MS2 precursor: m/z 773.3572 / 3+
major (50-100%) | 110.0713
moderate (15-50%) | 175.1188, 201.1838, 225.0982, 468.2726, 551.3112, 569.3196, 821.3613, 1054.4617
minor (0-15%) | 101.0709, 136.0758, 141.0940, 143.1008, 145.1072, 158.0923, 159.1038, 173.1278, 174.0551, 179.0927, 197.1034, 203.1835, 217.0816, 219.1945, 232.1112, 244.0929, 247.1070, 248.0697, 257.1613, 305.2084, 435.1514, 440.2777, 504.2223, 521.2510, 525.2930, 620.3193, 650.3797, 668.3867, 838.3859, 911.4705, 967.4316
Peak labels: Imm-Q 101.0709 | Imm-H 110.0713 | Imm-Y 136.0758 | y1-NH3 158.0923 | y1 175.1188 | SH-CO internal 197.1034 | ES internal 217.0816 | SH internal 225.0982 | QD internal 244.0929 | SC(cam) internal 248.0697 | y2-NH3 257.1613 | intact tag 305.2084 | SEW(diox) internal 435.1514 | a1 440.2777 | b1 468.2726 | y4-NH3 504.2223 | y4 521.2510 | b2-H2O 551.3112 | b2 569.3196 | y5 620.3193 | b3-H2O 650.3797 | b3 668.3867 | y6-NH3 821.3613 | y6 838.3859 | b5 911.4705 | y7 967.4316 | y8 1054.4617
Leading candidate: (itraq8)-YTVQDESHSEW(diox)VSC(cam)VR
How sure: 0.90
Alternatives: none found
Mass error: -3.9 ppm; Bond coverage: 10 of 15; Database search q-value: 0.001; Precursor neutral mass: 2317.050 Da; Order taken from the database: Q4-D5, E6-H8, S13-V15

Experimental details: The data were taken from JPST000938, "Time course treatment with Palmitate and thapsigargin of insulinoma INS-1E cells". The sample derives from Rattus rattus. Experimental condition: material: INS-1E insulinoma cells; strain: INS-1E. The protease here was trypsin. Spectra from LTQ Orbitrap Velos, fragmentation method HCD.